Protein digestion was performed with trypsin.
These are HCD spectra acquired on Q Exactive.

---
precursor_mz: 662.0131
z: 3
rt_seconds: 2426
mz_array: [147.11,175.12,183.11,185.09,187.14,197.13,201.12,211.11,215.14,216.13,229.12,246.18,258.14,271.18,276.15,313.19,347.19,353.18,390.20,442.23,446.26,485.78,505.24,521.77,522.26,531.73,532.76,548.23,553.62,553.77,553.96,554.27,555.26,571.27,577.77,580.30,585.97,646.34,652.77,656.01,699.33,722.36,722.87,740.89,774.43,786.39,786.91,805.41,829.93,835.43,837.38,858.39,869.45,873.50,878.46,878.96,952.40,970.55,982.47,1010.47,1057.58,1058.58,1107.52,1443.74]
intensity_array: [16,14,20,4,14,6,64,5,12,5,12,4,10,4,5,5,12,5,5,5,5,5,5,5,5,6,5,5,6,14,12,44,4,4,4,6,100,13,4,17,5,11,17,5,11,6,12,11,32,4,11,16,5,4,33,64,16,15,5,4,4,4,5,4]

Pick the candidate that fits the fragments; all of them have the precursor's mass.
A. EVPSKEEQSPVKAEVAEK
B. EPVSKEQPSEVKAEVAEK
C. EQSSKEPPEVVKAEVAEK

Which one? A, EVPSKEEQSPVKAEVAEK.

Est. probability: 99%
Labelled peaks: y1 (147.11); a2 (201.12); b2-18 (211.11); b2 (229.12); y2-18 (258.14); y2 (276.15); internal-PSK (313.19); y3 (347.19); internal-PSKE (442.23); y4 (446.26); y9^2 (485.78); y15^3 (553.62); y15^3 13C (553.96); internal-PSKEE (571.27); y16^3 (585.97); y6 (646.34); precursor-18^3 (656.01); internal-PSKEEQ (699.33); y13^2 (722.36); y13^2 13C (722.87); y7 (774.43); y15^2 (829.93); y16-18^2 (869.45); y8 (873.50); y16^2 (878.46); y16^2 13C (878.96); y9 (970.55); y10 (1057.58); y10 13C (1058.58); y13 (1443.74)